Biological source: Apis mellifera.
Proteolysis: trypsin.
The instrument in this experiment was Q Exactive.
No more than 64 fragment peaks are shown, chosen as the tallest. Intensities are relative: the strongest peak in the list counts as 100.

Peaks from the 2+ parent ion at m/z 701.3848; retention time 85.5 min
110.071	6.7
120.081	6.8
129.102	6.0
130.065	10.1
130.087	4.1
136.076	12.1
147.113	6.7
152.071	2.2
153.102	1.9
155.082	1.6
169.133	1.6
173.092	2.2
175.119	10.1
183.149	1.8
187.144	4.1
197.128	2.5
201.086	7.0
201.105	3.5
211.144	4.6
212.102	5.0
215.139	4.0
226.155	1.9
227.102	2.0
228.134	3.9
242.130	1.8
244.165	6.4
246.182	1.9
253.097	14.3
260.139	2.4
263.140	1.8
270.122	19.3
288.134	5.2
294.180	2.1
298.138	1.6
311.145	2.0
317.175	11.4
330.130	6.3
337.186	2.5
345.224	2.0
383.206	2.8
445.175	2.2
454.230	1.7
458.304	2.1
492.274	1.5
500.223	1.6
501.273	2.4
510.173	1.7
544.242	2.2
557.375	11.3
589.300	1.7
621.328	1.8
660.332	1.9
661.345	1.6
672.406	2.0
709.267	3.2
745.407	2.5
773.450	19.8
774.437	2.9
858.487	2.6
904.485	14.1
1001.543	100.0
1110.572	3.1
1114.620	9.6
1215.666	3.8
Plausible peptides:
1. WTLPMTDVLAVR - 0.99
Modified residues: none | Molecular formula: C64H104N16O17S | Theoretical neutral mass: 1400.7486 Da | Error: +4.6 ppm | Protein: Ceramide kinase isoform X1 (LOC408315, A0A7M7R2C6) | Organism: Apis mellifera | Order not fixed by the main ion series: A10-V11
Peak assignments: y9 = 1001.543, y7 = 773.450, b2-18 = 270.122, y8 = 904.485, y5 = 557.375, y1 = 175.119, y10 = 1114.620, b2 = 288.134, int. LP = 211.144, int. TL-28 = 187.144, int. TL = 215.139, y11 = 1215.666, b10-18 = 1110.572, b3-18 = 383.206, int. TL-18 = 197.128, a2 = 260.139, y9^2 = 501.273, int. PMTD = 445.175, int. PMTDV = 544.242, y4 = 458.304, y6 = 672.406, y3 = 345.224, int. LP-28 = 183.149, y9-18^2 = 492.274